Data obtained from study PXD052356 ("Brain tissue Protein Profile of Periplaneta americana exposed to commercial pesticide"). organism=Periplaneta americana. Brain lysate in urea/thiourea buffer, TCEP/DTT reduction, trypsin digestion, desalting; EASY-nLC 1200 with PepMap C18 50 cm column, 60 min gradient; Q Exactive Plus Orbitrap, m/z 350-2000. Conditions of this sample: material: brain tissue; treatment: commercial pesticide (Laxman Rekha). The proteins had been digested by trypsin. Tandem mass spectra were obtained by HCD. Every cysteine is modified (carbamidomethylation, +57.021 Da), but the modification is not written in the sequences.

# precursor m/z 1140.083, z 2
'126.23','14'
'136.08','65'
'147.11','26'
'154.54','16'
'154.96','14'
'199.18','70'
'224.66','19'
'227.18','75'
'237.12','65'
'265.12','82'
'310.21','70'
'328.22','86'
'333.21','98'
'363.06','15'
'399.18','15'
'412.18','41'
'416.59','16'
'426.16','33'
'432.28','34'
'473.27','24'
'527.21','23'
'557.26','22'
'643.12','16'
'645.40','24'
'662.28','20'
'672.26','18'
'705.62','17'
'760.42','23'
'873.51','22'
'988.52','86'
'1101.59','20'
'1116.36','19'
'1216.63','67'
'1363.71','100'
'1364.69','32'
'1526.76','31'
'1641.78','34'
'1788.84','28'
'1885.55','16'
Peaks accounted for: 147.11 y1 +K; 333.21 y3 +SV; 432.28 y4 +V; 645.40 y6 +NV; 760.42 y7 +D; 873.51 y8 +L; 988.52 y9 +D; 1216.63 y11 +DI; 1363.71 y12 +F; 1526.76 y13 +Y; 1641.78 y14 +D; 1788.84 y15 +F; 227.18 b2 +LI; 328.22 b3 +T; 310.21 b3-H2O; 473.27 b4-H2O; 199.18 a2; 237.12 int(TY-CO); 265.12 int(TY); 426.16 int(YFD); 527.21 int(TYFD); 136.08 Y immonium
Putative IDs:
#1 LITYFDYFDIDLDNVVSVK | 99%
Chemical formula: C108H159N21O33 | Calculated monoisotopic mass: 2278.1409 Da | Intensity explained: 78%